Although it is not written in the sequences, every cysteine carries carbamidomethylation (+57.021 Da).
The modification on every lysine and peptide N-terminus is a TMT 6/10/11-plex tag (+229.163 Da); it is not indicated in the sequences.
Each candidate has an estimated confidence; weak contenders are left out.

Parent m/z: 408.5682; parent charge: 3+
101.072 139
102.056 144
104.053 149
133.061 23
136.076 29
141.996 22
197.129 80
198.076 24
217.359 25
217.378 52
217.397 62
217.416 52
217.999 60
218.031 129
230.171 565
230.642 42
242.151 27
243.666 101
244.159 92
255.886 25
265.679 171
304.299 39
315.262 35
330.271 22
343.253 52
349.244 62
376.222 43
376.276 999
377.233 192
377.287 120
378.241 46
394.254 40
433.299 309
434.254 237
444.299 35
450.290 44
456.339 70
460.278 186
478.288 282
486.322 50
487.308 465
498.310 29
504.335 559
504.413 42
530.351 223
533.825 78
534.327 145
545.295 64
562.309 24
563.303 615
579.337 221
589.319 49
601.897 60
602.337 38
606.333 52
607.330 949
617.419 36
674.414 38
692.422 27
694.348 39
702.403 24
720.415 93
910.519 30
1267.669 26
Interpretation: FADMPGK (fairly high, 95%)
Molecular formula: C50[13C]8H92N10[15N]2O14S
Precursor error: +3.4 ppm
Matched intensity: 36%
Bonds covered: 4 of 6
Residues whose order the peaks leave open: F1-D3
Assigned peaks: 104.053 -> imm. M, 230.171 -> tag ion, 265.679 -> y3(2+), 349.244 -> a1, 376.276 -> y1, 433.299 -> y2, 530.351 -> y3, 545.295 -> b3-H2O, 563.303 -> b3, 694.348 -> b4

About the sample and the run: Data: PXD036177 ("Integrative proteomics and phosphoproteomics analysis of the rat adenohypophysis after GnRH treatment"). Organism: Rattus norvegicus. The study asks how gonadotropin-releasing hormone (GnRH) stimulation changes protein abundance and protein phosphorylation in the rat adenohypophysis, in relation to FSH synthesis and secretion. Male rats received a GnRH analog (gonadorelin) or served as negative controls, three pooled replicates per group. Samples were TMT-labelled, combined, fractionated by high-pH HPLC and analysed for the proteome and an IMAC-enriched phosphoproteome. Conditions of this sample: material: adenohypophysis; multiplexed conditions: negative control and GnRH (gonadorelin) treated. Peptides were generated by digestion with trypsin. Fragment spectra were generated by HCD and measured on Q Exactive HF.